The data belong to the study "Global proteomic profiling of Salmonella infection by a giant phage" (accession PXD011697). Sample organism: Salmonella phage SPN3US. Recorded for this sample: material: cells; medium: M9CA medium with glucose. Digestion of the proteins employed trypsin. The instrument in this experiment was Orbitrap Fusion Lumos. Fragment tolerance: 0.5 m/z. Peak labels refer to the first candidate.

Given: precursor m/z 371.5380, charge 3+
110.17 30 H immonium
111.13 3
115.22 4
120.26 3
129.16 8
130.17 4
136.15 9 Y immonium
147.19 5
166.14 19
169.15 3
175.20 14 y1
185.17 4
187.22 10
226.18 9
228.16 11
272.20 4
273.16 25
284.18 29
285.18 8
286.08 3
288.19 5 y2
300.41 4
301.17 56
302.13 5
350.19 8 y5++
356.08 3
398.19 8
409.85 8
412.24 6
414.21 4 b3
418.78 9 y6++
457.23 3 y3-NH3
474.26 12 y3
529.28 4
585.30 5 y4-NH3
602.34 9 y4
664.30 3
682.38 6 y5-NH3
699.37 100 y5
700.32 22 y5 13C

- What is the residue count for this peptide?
  Number of residues: 8.

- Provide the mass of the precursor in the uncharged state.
  Applying (m/z − 1.00728) × 3 yields 1111.592 Da.

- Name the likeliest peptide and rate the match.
  IYHPQWLR (confident)

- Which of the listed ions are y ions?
  y1, y2, y3, y4, y5 and y6.